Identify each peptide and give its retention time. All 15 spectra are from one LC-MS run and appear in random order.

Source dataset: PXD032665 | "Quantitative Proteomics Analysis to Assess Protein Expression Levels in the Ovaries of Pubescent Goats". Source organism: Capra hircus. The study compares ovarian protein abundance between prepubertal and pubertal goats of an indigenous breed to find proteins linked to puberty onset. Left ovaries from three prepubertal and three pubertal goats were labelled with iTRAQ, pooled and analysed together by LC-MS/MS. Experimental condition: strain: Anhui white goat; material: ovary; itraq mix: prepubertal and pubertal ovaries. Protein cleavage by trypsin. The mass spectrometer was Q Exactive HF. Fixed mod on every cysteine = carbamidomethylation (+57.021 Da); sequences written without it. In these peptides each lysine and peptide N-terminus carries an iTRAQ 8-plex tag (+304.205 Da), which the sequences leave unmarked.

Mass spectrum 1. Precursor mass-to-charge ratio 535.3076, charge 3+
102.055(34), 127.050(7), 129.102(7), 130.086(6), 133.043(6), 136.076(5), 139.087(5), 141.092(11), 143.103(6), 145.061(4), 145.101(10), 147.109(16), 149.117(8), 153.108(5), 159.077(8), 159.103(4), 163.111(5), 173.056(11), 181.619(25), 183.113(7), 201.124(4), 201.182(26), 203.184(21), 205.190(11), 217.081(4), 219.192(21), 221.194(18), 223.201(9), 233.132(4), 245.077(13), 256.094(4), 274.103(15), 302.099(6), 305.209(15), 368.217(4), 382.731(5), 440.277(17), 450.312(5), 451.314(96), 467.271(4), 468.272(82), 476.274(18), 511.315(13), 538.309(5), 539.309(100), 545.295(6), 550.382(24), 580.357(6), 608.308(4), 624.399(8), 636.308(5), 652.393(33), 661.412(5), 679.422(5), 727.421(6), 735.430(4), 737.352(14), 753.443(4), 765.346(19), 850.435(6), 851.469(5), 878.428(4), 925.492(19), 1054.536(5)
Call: YALTGDEVK
ID confidence: 99%
Identified fragments:
y1	451.314
y2	550.382
y3	679.422
y5	851.469
b1	468.272
b2	539.309
b3	652.393
b4	753.443
b6	925.492
b7	1054.536
y3-H2O	661.412
b4-H2O	735.430
a1	440.277
a2	511.315
a3	624.399
GD-CO internal	145.061
TG internal	159.077
GD internal	173.056
DE-CO internal	217.081
DE internal	245.077
TGD internal	274.103
immonium E	102.055
immonium Y	136.076
tag ion	305.209
Recorded at 34.5 min

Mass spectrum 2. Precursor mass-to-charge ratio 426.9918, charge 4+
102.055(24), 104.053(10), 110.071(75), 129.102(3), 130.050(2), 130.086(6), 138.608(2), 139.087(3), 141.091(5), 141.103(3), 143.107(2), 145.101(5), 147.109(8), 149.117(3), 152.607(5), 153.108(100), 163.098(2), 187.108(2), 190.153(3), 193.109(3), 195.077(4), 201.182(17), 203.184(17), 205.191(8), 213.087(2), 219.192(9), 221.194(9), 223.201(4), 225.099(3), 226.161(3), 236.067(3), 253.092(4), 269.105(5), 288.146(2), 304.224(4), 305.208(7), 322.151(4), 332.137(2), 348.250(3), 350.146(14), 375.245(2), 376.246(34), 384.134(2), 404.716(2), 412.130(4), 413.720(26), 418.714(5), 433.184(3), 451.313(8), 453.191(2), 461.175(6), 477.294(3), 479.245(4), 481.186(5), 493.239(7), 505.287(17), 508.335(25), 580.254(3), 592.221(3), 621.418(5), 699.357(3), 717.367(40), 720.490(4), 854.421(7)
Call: AEPDHMVLGK
ID confidence: 99%
Identified fragments:
y1	451.313
y1²⁺	226.161
y2	508.335
y3	621.418
y4	720.490
b1	376.246
b2	505.287
b4	717.367
b5	854.421
b6²⁺	493.239
b4-H2O	699.357
b5-H2O²⁺	418.714
a1	348.250
a2	477.294
DH internal	253.092
HM internal	269.105
PDHM internal	481.186
immonium E	102.055
immonium M	104.053
immonium H	110.071
tag ion	305.208
Recorded at 31.9 min

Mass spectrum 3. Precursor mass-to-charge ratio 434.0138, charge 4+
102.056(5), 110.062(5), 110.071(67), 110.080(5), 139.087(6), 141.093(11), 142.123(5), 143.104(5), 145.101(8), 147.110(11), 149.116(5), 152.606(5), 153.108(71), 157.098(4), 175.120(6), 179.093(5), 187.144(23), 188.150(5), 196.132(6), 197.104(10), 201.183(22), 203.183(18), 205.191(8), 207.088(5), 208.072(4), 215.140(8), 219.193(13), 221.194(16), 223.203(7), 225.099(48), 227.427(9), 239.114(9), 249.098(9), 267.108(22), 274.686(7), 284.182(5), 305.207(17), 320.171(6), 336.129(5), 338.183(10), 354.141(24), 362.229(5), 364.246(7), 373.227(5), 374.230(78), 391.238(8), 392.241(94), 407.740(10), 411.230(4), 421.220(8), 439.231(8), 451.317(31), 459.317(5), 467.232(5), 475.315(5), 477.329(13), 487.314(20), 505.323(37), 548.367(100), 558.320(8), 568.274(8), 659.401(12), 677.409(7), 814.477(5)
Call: SILTLSHEPK
ID confidence: 99%
Identified fragments:
y1	451.317
y2	548.367
y2²⁺	274.686
y3	677.409
y4	814.477
y4²⁺	407.740
y7²⁺	558.320
b1	392.241
b2	505.323
y3-H2O	659.401
b2-H2O	487.314
a1	364.246
a2	477.329
SH-CO internal	197.104
SH-H2O internal	207.088
SH internal	225.099
HE-CO internal	239.114
HE-H2O internal	249.098
HE internal	267.108
SHE-H2O internal	336.129
SHE internal	354.141
immonium E	102.056
immonium H	110.071
Recorded at 36.0 min

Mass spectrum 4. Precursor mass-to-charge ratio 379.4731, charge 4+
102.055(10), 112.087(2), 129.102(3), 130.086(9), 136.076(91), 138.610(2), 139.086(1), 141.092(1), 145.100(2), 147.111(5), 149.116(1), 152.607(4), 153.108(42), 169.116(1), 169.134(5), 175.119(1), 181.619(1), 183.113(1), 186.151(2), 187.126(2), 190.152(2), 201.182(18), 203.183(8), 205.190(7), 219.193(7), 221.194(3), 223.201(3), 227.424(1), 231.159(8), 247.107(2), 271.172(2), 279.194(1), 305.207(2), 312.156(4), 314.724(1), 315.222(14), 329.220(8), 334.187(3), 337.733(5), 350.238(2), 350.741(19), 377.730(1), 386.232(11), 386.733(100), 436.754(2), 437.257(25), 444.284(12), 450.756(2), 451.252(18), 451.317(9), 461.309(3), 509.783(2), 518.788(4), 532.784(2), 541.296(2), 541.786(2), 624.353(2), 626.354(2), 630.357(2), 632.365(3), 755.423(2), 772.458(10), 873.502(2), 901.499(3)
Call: RPVDEYK
ID confidence: 95%
Identified fragments:
y1	451.317
b1	461.309
b1²⁺	231.159
b3²⁺	329.220
b4	772.458
b4²⁺	386.733
b5	901.499
b5²⁺	451.252
b6²⁺	532.784
b2-NH3²⁺	271.172
b4-H2O²⁺	377.730
a5	873.502
PVD internal	312.156
immonium E	102.055
immonium R-NH3	112.087
immonium Y	136.076
Recorded at 24.0 min

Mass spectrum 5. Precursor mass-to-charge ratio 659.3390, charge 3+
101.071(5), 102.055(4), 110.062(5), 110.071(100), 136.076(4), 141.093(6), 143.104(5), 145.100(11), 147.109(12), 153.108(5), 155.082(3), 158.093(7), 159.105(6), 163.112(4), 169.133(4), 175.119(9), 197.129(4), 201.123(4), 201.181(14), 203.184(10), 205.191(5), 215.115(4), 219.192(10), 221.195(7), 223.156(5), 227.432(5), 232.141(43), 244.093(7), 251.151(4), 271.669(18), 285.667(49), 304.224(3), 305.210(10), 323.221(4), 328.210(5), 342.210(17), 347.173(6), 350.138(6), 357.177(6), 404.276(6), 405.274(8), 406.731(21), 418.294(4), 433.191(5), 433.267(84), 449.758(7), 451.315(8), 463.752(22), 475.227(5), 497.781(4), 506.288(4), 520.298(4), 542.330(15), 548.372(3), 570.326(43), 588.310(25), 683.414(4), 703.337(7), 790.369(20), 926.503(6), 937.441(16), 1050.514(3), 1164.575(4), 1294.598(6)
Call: QHIENLFSDLQDGR
ID confidence: 99%
Identified fragments:
y1	175.119
y2	232.141
y3	347.173
y4	475.227
y5	588.310
y6	703.337
y7	790.369
y8	937.441
y9	1050.514
y10	1164.575
b1	433.267
b2	570.326
b2²⁺	285.667
b3	683.414
b3²⁺	342.210
b4²⁺	406.731
b5	926.503
b5²⁺	463.752
b6²⁺	520.298
y1-NH3	158.093
y2-NH3	215.115
a1	405.274
a2	542.330
HI-CO internal	223.156
EN internal	244.093
HI internal	251.151
IEN internal	357.177
immonium Q	101.071
immonium E	102.055
immonium H	110.071
tag ion	305.210
Recorded at 45.6 min

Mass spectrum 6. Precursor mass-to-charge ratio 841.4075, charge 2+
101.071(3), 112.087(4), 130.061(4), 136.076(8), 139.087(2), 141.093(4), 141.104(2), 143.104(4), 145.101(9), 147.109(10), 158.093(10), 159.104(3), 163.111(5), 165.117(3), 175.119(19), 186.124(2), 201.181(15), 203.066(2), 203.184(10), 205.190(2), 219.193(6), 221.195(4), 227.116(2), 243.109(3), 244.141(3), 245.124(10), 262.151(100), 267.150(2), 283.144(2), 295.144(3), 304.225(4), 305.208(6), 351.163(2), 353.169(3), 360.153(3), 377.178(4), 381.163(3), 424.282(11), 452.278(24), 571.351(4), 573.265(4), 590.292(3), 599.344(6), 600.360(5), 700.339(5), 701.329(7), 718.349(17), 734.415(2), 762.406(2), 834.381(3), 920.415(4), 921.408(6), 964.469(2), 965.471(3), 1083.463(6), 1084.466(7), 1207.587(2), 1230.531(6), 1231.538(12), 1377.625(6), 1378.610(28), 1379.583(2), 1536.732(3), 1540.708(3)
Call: FFYSDQNVDSR
ID confidence: 99%
Identified fragments:
y1	175.119
y2	262.151
y3	377.178
y5	590.292
y6	718.349
y8	920.415
y9	1083.463
y10	1230.531
b1	452.278
b2	599.344
b3	762.406
b5	964.469
y1-NH3	158.093
y2-H2O	244.141
y2-NH3	245.124
y3-NH3	360.153
y5-NH3	573.265
y6-H2O	700.339
y6-NH3	701.329
y6-NH3²⁺	351.163
a1	424.282
a2	571.351
a3	734.415
SD internal	203.066
QN internal	243.109
immonium Q	101.071
immonium R-NH3	112.087
immonium Y	136.076
y9 iso1	1084.466
Recorded at 40.0 min

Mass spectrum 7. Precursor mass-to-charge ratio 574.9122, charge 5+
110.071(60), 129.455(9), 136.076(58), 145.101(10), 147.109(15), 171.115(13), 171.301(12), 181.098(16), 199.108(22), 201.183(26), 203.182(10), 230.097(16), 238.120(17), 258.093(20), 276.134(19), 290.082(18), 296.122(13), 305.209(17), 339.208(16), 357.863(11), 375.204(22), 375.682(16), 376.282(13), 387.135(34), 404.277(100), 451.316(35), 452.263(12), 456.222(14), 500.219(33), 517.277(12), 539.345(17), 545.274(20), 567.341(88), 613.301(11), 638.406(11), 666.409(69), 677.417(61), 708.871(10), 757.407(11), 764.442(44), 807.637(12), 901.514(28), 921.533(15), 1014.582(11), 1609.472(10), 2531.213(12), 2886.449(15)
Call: VYVPTGFAAFPCELIHSPEK
ID confidence: 99%
Identified fragments:
y1	451.316
y3	677.417
y3²⁺	339.208
y4	764.442
y5	901.514
y6	1014.582
y9²⁺	708.871
y10²⁺	757.407
b1	404.277
b2	567.341
b3	666.409
b6	921.533
a1	376.282
a2	539.345
a3	638.406
PT-H2O internal	181.098
PT internal	199.108
GFA internal	276.134
PCELI internal	613.301
immonium H	110.071
immonium Y	136.076
tag ion	305.209
Recorded at 55.3 min

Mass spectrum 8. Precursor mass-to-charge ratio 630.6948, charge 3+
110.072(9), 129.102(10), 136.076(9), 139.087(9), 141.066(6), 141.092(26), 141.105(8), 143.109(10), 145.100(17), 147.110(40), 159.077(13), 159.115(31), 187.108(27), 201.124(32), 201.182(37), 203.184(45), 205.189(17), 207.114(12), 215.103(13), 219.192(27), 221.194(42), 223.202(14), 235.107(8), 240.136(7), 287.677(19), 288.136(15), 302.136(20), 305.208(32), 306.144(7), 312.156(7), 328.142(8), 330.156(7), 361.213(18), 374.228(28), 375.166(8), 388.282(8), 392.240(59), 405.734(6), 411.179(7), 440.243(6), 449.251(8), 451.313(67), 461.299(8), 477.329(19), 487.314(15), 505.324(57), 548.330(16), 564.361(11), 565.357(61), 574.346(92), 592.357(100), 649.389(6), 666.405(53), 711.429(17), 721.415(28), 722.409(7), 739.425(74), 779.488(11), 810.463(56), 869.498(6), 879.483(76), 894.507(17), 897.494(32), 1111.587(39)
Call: SISFASVDLTNK
ID confidence: 99%
Identified fragments:
y1	451.313
y2	565.357
y3	666.405
y4	779.488
y5	894.507
b1	392.240
b2	505.324
b3	592.357
b4	739.425
b5	810.463
b6	897.494
b8	1111.587
y2-NH3	548.330
b2-H2O	487.314
b3-H2O	574.346
b4-H2O	721.415
b6-H2O	879.483
a2	477.329
a3	564.361
a4	711.429
a6	869.498
AS-H2O internal	141.066
AS internal	159.077
SV internal	187.108
IS internal	201.124
VD internal	215.103
SF internal	235.107
SFA internal	306.144
tag ion	305.208
Recorded at 45.2 min

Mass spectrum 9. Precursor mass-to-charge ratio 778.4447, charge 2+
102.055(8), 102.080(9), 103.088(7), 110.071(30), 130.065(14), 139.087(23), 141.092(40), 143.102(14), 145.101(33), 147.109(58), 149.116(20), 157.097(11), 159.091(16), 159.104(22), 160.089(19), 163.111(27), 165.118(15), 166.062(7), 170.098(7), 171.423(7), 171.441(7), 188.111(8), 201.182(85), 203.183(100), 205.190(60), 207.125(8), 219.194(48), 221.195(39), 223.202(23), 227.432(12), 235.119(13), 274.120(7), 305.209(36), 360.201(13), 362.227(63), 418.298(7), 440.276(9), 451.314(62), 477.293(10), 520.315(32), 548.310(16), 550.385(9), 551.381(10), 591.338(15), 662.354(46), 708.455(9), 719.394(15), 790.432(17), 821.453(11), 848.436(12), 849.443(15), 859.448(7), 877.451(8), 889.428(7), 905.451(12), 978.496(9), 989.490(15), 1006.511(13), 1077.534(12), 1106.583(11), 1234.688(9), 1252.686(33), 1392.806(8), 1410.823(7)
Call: GWNWGTVK
ID confidence: 99%
Identified fragments:
y1	451.314
y2	550.385
y4	708.455
b1	362.227
b2	548.310
b3	662.354
b4	848.436
b5	905.451
b6	1006.511
b6-NH3	989.490
a2	520.315
immonium W	159.091
tag ion	305.209
Recorded at 41.6 min

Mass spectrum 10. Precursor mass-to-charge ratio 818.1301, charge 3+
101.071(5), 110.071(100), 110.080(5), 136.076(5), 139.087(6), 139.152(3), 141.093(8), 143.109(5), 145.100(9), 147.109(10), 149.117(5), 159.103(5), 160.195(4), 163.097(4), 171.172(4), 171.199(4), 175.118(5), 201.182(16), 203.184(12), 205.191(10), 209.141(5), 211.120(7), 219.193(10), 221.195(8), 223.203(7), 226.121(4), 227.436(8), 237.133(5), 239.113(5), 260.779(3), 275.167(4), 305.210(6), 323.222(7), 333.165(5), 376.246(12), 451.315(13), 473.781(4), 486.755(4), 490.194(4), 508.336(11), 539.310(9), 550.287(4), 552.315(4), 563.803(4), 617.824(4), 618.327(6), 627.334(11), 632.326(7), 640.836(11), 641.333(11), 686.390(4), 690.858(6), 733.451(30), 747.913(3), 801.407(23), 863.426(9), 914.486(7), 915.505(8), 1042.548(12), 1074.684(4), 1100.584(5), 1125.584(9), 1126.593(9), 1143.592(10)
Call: AYFDLQTHVIQVPQGK
ID confidence: 99%
Identified fragments:
y1	451.315
y2	508.336
y4	733.451
b1	376.246
b2	539.310
b3	686.390
b4	801.407
b5	914.486
b6	1042.548
b7	1143.592
b8²⁺	640.836
b7-H2O	1125.584
b8-NH3²⁺	632.326
HV internal	237.133
TH internal	239.113
immonium Q	101.071
immonium H	110.071
immonium Y	136.076
tag ion	305.210
b8²⁺ iso1	641.333
b7-H2O iso1	1126.593
Recorded at 45.3 min

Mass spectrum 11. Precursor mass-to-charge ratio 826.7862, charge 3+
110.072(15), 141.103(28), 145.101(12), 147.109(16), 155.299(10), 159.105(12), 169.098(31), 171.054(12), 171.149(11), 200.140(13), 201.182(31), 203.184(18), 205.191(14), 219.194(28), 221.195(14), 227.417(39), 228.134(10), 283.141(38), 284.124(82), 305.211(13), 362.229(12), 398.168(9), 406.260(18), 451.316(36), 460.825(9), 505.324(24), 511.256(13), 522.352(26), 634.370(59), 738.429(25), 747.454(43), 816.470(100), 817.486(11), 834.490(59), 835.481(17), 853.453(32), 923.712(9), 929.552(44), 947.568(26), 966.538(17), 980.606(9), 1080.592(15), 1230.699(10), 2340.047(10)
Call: TVELSIPADPANLDSEAK
ID confidence: 99%
Identified fragments:
y1	451.316
y2	522.352
y4	738.429
y5	853.453
y6	966.538
y7	1080.592
b1	406.260
b2	505.324
b3	634.370
b4	747.454
b5	834.490
b6	947.568
b9	1230.699
b5-H2O	816.470
b6-H2O	929.552
PA-CO internal	141.103
PA internal	169.098
NL-CO internal	200.140
NL internal	228.134
PAN internal	283.141
PAD internal	284.124
DPAN internal	398.168
tag ion	305.211
Recorded at 47.7 min

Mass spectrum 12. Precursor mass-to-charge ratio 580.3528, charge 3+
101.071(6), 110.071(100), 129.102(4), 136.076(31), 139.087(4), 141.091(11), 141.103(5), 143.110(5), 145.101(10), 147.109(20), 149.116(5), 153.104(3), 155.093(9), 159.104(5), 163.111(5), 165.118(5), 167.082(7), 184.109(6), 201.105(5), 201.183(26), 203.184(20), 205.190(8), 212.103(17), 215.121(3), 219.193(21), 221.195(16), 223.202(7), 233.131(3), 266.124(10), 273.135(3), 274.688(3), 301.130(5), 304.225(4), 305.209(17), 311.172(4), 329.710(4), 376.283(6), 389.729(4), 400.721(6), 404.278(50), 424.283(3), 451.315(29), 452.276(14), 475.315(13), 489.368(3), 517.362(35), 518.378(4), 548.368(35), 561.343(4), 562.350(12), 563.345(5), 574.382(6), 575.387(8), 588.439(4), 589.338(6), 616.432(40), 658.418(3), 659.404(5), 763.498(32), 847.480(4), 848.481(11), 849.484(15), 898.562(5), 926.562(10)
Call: VLVFYHQPK
ID confidence: 99%
Identified fragments:
y1	451.315
y2	548.368
y2²⁺	274.688
b1	404.278
b2	517.362
b3	616.432
b4	763.498
b5	926.562
y3-H2O	658.418
y3-NH3	659.404
a1	376.283
a2	489.368
a3	588.439
a5	898.562
HQ internal	266.124
YH-CO internal	273.135
YH internal	301.130
immonium Q	101.071
immonium H	110.071
immonium Y	136.076
tag ion	305.209
Recorded at 41.8 min

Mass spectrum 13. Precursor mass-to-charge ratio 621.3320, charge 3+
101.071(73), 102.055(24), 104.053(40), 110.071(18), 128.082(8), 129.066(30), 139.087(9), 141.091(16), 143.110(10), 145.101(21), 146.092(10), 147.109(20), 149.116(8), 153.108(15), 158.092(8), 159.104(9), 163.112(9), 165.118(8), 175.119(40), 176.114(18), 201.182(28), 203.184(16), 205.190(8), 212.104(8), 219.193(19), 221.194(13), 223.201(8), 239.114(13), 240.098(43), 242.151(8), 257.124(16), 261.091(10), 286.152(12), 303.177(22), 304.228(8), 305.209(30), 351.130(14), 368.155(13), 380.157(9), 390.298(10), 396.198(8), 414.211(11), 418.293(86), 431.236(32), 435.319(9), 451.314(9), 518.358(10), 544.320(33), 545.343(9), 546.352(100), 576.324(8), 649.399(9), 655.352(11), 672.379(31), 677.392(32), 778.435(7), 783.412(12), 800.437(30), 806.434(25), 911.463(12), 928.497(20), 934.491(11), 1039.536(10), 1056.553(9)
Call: LQMEQQQQLQQR
ID confidence: 99%
Identified fragments:
y1	175.119
y2	303.177
y3	431.236
y4	544.320
y5	672.379
y6	800.437
y7	928.497
y8	1056.553
b1	418.293
b2	546.352
b3	677.392
b4	806.434
b5	934.491
y1-NH3	158.092
y2-NH3	286.152
y3-NH3	414.211
y5-NH3	655.352
y6-NH3	783.412
y7-NH3	911.463
y8-NH3	1039.536
a1	390.298
a2	518.358
a3	649.399
QL internal	242.151
QQ internal	257.124
ME internal	261.091
immonium Q	101.071
immonium E	102.055
immonium M	104.053
Recorded at 31.7 min

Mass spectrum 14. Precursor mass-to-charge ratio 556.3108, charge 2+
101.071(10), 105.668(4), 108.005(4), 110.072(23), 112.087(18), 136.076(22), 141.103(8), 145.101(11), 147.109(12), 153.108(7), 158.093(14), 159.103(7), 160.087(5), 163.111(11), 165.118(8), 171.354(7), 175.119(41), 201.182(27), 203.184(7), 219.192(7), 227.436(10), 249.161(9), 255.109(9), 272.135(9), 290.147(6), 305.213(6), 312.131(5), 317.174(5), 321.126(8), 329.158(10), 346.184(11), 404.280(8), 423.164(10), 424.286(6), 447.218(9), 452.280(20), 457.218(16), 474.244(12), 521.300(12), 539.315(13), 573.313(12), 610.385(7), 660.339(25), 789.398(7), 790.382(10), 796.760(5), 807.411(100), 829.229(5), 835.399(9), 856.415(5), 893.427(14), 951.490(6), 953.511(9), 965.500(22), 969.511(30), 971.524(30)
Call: FSVQGNR
ID confidence: 95%
Identified fragments:
y1	175.119
y3	346.184
y4	474.244
y5	573.313
y6	660.339
b1	452.280
b2	539.315
y1-NH3	158.093
y2-NH3	272.135
y3-NH3	329.158
y4-NH3	457.218
b2-H2O	521.300
a1	424.286
a3	610.385
immonium Q	101.071
immonium R-NH3	112.087
tag ion	305.213
Recorded at 26.9 min

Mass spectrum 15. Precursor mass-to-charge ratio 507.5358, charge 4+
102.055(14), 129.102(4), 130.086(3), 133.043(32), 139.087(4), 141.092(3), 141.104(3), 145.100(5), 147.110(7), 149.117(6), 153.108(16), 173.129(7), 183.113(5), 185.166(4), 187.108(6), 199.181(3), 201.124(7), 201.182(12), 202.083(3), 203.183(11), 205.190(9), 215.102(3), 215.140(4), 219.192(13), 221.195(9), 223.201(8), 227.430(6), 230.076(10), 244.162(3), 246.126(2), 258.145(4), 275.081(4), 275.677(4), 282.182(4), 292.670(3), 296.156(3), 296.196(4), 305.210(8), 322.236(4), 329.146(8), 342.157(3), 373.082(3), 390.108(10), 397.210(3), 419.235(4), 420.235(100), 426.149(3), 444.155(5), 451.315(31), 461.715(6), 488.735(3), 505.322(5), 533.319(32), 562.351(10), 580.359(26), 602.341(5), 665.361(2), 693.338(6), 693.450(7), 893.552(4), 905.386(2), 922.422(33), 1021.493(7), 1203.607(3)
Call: DICNDVLSLLEK
ID confidence: 99%
Identified fragments:
y1	451.315
y2	580.359
y3	693.450
y5	893.552
b1	420.235
b2	533.319
b3	693.338
b5	922.422
b6	1021.493
y2-H2O	562.351
b5-NH3	905.386
b8-H2O	1203.607
a2	505.322
a3	665.361
LS-CO internal	173.129
LS-H2O internal	183.113
DV-CO internal	187.108
LS internal	201.124
ND-CO internal	202.083
DV internal	215.102
ND internal	230.076
CN internal	275.081
NDV internal	329.146
CND internal	390.108
immonium E	102.055
immonium C(cam)	133.043
tag ion	305.210
Recorded at 57.5 min